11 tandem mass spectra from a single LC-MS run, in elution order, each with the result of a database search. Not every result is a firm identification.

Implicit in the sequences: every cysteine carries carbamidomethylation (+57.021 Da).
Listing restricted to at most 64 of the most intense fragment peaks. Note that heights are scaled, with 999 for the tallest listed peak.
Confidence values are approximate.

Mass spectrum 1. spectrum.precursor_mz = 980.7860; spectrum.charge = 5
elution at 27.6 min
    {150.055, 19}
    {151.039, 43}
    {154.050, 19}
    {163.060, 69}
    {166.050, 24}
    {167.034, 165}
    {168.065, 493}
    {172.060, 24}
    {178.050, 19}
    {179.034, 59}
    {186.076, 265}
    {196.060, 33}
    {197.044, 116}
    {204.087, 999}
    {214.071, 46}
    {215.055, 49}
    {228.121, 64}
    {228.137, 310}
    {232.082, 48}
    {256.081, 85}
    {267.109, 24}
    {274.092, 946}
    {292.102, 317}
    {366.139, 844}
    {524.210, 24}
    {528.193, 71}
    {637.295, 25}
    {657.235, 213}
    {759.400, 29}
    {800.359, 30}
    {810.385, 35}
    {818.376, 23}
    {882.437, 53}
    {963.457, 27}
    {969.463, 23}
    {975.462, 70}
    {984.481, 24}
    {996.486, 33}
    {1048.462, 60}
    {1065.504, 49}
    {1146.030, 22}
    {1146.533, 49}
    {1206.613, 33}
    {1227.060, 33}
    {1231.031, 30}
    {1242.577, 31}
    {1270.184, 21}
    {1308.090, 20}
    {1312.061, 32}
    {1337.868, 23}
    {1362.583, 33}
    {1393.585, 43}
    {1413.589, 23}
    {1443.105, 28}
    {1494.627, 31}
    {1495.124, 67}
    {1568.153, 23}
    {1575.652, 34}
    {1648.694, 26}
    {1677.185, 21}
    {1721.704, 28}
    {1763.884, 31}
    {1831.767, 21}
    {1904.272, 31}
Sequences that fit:
#1 EHEGAIYPDN[Glycan:HexNAc5Hex6Fuc1NeuAc3]TTDFQR	90%
Theoretical neutral mass: 4898.8916 Da; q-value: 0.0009
What each peak is:
  168.065 HexNAc-2H2O oxonium
  186.076 HexNAc-H2O oxonium
  204.087 HexNAc oxonium
  267.109 b2
  274.092 NeuAc-H2O oxonium
  292.102 NeuAc oxonium
  366.139 HexHexNAc oxonium
  524.210 b5
  528.193 Hex2HexNAc oxonium
  637.295 b6
  657.235 HexHexNAcNeuAc oxonium
  800.359 b7
  1048.462 Y1^2+
  1231.031 Y3^2+
  1312.061 Y4^2+

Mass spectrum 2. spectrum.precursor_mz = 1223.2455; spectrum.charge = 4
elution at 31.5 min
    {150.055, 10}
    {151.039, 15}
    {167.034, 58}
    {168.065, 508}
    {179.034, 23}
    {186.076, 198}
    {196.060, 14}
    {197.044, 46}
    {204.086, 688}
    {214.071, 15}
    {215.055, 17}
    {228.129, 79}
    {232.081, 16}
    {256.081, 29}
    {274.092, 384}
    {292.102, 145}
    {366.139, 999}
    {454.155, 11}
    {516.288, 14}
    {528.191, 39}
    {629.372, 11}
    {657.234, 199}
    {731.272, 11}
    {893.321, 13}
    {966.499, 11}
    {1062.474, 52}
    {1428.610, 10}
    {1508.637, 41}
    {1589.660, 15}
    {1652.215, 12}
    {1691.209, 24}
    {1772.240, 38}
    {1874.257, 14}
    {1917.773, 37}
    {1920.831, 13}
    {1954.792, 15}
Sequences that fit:
#1 QNQCFYNSSYLNVQR plus an N-glycan near 2969 Da; its composition is open	90%
What each peak is:
  168.065 HexNAc-2H2O oxonium
  186.076 HexNAc-H2O oxonium
  204.086 HexNAc oxonium
  366.139 HexHexNAc oxonium
  516.288 y4
  528.191 Hex2HexNAc oxonium
  629.372 y5
  966.499 y8
  1062.474 Y1^2+
  1920.831 Y0

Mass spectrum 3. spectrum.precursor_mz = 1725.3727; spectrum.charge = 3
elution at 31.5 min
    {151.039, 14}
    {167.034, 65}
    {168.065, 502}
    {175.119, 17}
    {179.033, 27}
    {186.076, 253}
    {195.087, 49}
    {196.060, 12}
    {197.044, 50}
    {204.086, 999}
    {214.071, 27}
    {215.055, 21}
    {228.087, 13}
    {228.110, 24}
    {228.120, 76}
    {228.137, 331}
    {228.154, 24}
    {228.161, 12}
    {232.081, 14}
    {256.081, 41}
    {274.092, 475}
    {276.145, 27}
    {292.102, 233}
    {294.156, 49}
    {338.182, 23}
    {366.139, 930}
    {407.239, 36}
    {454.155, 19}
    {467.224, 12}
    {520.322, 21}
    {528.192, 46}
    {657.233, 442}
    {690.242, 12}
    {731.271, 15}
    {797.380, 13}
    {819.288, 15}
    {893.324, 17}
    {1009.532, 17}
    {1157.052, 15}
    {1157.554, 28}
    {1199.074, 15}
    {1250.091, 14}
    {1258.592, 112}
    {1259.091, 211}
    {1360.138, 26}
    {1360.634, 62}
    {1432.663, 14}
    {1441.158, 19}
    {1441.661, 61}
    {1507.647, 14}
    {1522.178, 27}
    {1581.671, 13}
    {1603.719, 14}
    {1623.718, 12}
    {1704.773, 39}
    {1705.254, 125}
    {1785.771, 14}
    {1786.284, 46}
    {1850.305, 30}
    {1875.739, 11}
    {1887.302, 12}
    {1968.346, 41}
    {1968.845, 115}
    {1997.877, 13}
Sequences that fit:
#1 HGVIISSTVDTYEN[Glycan:HexNAc5Hex6NeuAc3]GSSVEYR	90%
Theoretical neutral mass: 5173.0921 Da; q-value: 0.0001
What each peak is:
  168.065 HexNAc-2H2O oxonium
  175.119 y1
  186.076 HexNAc-H2O oxonium
  195.087 b2
  204.086 HexNAc oxonium
  274.092 NeuAc-H2O oxonium
  276.145 b3-18
  292.102 NeuAc oxonium
  294.156 b3
  338.182 y2
  366.139 HexHexNAc oxonium
  407.239 b4
  467.224 y3
  520.322 b5
  528.192 Hex2HexNAc oxonium
  657.233 HexHexNAcNeuAc oxonium
  797.380 y7
  1009.532 b10
  1157.052 Y0^2+
  1157.554 Y0^2+ isotope
  1258.592 Y1^2+
  1259.091 Y1^2+ isotope
  1360.138 Y2^2+
  1360.634 Y2^2+ isotope
  1441.158 Y3^2+
  1441.661 Y3^2+ isotope
  1522.178 Y4^2+

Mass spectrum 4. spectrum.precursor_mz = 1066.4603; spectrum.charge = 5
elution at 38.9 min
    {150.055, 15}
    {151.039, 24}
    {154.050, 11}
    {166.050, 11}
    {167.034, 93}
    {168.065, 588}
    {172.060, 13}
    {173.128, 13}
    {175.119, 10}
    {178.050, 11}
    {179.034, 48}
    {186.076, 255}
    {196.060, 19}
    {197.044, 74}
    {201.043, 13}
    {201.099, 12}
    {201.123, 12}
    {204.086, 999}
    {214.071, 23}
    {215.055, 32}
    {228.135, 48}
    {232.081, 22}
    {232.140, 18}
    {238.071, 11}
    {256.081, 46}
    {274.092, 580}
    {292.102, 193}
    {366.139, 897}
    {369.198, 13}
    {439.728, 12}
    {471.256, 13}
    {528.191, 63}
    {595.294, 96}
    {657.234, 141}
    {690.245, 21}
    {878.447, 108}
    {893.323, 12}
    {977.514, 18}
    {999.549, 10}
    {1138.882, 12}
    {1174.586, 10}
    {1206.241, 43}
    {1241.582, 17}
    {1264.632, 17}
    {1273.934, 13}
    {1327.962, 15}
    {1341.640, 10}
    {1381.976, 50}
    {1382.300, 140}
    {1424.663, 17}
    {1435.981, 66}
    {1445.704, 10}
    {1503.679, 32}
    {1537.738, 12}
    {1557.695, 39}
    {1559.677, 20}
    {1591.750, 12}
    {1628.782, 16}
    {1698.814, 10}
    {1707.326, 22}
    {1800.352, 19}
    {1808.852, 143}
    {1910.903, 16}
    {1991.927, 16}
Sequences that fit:
#1 SLGNVN[Glycan:HexNAc4Hex5NeuAc1]FTVSAEALESQELCGTEVPSVPEHGR picked at isotope +1	90%
Theoretical neutral mass: 5326.2975 Da; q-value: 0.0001
What each peak is:
  168.065 HexNAc-2H2O oxonium
  173.128 a2
  175.119 y1
  186.076 HexNAc-H2O oxonium
  201.123 b2
  204.086 HexNAc oxonium
  232.140 y2
  274.092 NeuAc-H2O oxonium
  292.102 NeuAc oxonium
  366.139 HexHexNAc oxonium
  369.198 y3
  439.728 y8^2+
  471.256 b5
  528.191 Hex2HexNAc oxonium
  595.294 y5
  657.234 HexHexNAcNeuAc oxonium
  878.447 y8
  977.514 y9
  1206.241 Y1^3+
  1241.582 y23^2+
  1264.632 y12
  1273.934 Y2^3+
  1327.962 Y3^3+
  1341.640 y25^2+
  1381.976 Y4^3+
  1382.300 Y4^3+ isotope
  1424.663 y13
  1435.981 Y5^3+
  1537.738 y14
  1591.750 b30^2+
  1707.326 Y0^2+
  1808.852 Y1^2+

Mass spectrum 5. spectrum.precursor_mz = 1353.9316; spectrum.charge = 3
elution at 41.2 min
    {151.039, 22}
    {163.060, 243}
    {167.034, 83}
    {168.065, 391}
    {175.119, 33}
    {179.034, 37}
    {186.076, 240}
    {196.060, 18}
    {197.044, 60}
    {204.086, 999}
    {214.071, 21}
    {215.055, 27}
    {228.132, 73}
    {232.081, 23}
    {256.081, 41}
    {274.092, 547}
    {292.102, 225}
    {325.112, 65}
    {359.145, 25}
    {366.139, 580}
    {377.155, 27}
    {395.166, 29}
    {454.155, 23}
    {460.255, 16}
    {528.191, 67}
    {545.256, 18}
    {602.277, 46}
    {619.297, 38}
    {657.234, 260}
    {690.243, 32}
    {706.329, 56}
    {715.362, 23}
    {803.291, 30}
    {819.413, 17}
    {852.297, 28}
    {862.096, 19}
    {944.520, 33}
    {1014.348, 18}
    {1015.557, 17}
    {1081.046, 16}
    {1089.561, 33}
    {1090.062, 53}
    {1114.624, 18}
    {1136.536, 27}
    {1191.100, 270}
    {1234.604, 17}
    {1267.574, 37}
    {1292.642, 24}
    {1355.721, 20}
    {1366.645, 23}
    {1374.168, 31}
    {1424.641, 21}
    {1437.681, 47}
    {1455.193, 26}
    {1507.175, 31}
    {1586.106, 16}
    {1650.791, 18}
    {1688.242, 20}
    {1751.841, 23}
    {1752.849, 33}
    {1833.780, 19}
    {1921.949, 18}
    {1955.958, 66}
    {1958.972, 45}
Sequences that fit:
#1 AGAFLGLTNVAVMNLSGNCLR with an N-glycan of about 1882 Da, composition not settled	90%
What each peak is:
  168.065 HexNAc-2H2O oxonium
  175.119 y1
  186.076 HexNAc-H2O oxonium
  204.086 HexNAc oxonium
  228.132 int NL
  274.092 NeuAc-H2O oxonium
  292.102 NeuAc oxonium
  366.139 HexHexNAc oxonium
  460.255 b5
  528.191 Hex2HexNAc oxonium
  619.297 y5
  657.234 HexHexNAcNeuAc oxonium
  706.329 y6
  819.413 y7
  862.096 Y2^3+
  944.520 b10
  1015.557 b11
  1089.561 Y0^2+
  1090.062 Y0^2+ isotope
  1114.624 b12
  1191.100 Y1^2+
  1234.604 y11
  1292.642 Y2^2+

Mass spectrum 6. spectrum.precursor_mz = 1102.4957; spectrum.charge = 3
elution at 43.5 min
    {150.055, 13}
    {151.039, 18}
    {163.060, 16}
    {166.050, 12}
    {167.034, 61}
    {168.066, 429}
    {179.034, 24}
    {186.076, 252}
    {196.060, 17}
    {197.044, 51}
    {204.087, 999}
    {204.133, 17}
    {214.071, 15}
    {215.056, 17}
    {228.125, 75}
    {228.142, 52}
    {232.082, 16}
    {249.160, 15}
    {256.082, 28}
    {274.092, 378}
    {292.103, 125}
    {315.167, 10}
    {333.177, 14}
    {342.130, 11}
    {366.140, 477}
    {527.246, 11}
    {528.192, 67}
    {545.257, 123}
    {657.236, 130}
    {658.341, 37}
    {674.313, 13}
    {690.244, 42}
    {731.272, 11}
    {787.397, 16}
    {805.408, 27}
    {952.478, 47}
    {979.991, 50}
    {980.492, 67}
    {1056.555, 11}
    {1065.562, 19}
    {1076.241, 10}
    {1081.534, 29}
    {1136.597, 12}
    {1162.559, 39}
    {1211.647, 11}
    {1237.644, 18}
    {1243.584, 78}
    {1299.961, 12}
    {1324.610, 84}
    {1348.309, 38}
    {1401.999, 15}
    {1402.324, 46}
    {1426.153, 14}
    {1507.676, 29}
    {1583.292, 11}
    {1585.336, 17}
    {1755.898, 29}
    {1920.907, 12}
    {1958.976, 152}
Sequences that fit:
#1 YLGNATAIFFLPDEGK, glycosylated (about 1550 Da of glycan, composition uncertain)	90%
What each peak is:
  168.066 HexNAc-2H2O oxonium
  186.076 HexNAc-H2O oxonium
  204.087 HexNAc oxonium
  204.133 y2
  249.160 a2
  315.167 y3-18
  333.177 y3
  342.130 int PDE
  366.140 HexHexNAc oxonium
  527.246 y5-18
  528.192 Hex2HexNAc oxonium
  545.257 y5
  658.341 y6
  674.313 b7-17
  787.397 b8-17
  805.408 y7
  952.478 y8
  979.991 Y1^2+
  980.492 Y1^2+ isotope
  1065.562 y9
  1081.534 b10-17
  1136.597 y10
  1162.559 Y3^2+
  1211.647 b11
  1237.644 y11
  1243.584 Y4^2+
  1324.610 Y5^2+
  1755.898 Y0
  1958.976 Y1

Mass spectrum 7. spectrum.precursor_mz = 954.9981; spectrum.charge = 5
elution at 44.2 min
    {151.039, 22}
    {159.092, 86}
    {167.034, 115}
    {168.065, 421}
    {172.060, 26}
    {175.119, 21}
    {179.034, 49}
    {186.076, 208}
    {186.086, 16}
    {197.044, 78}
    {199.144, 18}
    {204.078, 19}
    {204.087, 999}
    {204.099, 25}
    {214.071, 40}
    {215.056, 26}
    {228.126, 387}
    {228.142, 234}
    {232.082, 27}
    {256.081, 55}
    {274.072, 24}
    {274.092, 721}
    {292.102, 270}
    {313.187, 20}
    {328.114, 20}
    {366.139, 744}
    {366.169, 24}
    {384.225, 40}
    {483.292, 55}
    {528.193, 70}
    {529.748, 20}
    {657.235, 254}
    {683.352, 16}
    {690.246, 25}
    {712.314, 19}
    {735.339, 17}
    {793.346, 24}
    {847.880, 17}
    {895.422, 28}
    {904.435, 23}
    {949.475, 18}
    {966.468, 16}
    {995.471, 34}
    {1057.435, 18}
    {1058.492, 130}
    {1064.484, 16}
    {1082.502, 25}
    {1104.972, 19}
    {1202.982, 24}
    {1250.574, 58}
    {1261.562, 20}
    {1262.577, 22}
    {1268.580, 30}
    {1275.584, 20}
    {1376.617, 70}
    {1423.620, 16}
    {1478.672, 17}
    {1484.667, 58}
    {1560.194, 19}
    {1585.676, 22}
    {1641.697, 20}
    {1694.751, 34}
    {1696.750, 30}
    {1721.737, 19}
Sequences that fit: no peptide assigned

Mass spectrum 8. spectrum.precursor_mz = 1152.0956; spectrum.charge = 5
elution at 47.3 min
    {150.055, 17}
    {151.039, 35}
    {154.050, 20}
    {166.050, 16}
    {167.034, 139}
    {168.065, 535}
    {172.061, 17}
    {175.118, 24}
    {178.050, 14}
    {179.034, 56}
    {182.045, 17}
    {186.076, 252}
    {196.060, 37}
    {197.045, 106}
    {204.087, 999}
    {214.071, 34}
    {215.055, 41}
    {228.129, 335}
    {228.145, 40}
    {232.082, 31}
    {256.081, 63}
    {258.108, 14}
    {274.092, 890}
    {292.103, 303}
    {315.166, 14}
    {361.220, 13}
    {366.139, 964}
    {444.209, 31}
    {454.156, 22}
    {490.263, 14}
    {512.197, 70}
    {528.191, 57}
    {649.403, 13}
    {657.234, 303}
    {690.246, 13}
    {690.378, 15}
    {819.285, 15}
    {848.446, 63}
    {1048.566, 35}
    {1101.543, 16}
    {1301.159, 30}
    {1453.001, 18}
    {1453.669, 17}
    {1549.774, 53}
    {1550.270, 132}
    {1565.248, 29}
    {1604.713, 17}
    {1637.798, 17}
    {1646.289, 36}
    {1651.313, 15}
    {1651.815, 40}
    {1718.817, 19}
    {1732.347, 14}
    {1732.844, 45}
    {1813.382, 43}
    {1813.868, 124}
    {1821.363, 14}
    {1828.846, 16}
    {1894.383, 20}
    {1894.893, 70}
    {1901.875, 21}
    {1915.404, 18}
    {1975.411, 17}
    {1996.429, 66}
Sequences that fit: none found

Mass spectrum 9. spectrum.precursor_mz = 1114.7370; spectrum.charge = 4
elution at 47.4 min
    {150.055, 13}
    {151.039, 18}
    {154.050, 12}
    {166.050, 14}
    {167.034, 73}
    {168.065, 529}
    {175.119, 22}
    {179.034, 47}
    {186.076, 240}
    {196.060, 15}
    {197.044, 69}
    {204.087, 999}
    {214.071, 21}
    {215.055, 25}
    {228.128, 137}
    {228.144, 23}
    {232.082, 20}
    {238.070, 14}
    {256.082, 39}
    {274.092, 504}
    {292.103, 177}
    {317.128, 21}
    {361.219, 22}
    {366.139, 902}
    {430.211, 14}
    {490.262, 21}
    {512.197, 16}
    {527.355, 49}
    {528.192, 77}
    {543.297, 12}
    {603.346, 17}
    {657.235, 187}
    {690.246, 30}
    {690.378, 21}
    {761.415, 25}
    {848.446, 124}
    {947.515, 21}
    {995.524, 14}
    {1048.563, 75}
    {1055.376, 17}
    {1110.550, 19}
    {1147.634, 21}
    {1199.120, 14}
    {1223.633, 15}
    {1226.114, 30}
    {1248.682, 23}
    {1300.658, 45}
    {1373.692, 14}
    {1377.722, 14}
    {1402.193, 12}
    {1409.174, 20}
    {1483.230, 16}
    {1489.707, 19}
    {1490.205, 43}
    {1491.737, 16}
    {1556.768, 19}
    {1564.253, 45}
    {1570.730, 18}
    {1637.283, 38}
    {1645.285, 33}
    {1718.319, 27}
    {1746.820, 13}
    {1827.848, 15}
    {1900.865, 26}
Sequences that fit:
#1 AFITNFSMIIDGM[Oxidation]TYPGIIK plus an N-glycan near 2206 Da; its composition is open, taking the precursor as the M+2 isotope peak	90%
What each peak is:
  168.065 HexNAc-2H2O oxonium
  186.076 HexNAc-H2O oxonium
  204.087 HexNAc oxonium
  274.092 NeuAc-H2O oxonium
  292.103 NeuAc oxonium
  366.139 HexHexNAc oxonium
  512.197 HexHexNAcFuc oxonium
  527.355 y5
  528.192 Hex2HexNAc oxonium
  657.235 HexHexNAcNeuAc oxonium
  995.524 y9
  1110.550 y10
  1223.633 y11
  1226.114 Y1^2+
  1489.707 Y4^2+
  1490.205 Y4^2+ isotope
  1570.730 Y5^2+

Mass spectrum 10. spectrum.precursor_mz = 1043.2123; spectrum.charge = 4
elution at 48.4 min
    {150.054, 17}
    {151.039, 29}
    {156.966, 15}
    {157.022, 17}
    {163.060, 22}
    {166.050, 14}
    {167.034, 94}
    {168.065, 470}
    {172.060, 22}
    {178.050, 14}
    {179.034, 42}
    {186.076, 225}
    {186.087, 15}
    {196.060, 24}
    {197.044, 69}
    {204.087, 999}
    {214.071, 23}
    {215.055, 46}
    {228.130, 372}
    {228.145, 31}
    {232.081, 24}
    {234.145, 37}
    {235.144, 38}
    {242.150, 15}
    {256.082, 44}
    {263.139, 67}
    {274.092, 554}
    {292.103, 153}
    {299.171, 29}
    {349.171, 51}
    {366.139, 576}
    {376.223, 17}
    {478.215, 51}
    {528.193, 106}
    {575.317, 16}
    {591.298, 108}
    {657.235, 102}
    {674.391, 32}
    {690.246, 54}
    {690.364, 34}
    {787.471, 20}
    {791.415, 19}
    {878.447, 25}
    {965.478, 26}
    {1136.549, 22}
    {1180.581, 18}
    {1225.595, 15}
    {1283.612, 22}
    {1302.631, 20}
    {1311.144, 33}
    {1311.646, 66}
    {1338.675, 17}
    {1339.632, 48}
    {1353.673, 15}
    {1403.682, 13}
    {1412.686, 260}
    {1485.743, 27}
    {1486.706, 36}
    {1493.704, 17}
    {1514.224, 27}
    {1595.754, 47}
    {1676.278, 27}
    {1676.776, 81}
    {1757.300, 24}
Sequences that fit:
#1 VYLQGLIDCYLFGN[Glycan:HexNAc3Hex4NeuAc1]SSTVLEDSK	90%
Theoretical neutral mass: 4168.8179 Da; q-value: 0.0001
What each peak is:
  168.065 HexNAc-2H2O oxonium
  186.076 HexNAc-H2O oxonium
  186.087 int QG
  204.087 HexNAc oxonium
  234.145 y2
  235.144 a2
  242.150 int LQ
  263.139 b2
  274.092 NeuAc-H2O oxonium
  292.103 NeuAc oxonium
  299.171 int LQG
  349.171 y3
  366.139 HexHexNAc oxonium
  376.223 b3
  478.215 y4
  528.193 Hex2HexNAc oxonium
  591.298 y5
  657.235 HexHexNAcNeuAc oxonium
  674.391 b6
  690.364 y6
  787.471 b7
  791.415 y7
  878.447 y8
  965.478 y9
  1136.549 y11
  1225.595 b10
  1283.612 y12
  1311.144 Y0^2+
  1311.646 Y0^2+ isotope
  1338.675 b11
  1412.686 Y1^2+
  1485.743 b12
  1514.224 Y2^2+
  1676.278 Y4^2+
  1676.776 Y4^2+ isotope
  1757.300 Y5^2+

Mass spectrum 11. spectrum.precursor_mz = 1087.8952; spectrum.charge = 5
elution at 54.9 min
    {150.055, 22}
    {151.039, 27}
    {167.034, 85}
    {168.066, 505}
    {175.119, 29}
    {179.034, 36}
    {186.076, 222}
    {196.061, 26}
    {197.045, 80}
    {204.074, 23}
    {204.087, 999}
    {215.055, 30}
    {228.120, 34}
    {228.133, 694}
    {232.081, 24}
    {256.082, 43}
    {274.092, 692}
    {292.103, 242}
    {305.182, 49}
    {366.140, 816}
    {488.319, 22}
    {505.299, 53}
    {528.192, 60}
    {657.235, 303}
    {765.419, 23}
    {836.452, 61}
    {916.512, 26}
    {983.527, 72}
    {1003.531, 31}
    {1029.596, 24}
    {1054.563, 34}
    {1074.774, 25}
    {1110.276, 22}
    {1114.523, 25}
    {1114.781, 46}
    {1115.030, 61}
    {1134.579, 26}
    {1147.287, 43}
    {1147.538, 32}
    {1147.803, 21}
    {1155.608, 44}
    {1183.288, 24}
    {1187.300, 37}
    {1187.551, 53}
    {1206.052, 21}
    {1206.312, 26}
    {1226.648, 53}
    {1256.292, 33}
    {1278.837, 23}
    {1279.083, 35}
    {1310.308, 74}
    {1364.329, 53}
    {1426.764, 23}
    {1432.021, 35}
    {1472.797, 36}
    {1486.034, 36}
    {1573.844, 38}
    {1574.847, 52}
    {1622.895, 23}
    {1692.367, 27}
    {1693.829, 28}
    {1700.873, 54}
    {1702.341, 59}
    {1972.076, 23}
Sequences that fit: no peptide assigned

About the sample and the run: The sample: material: serum. Digest: trypsin. Spectra were acquired by HCD fragmentation.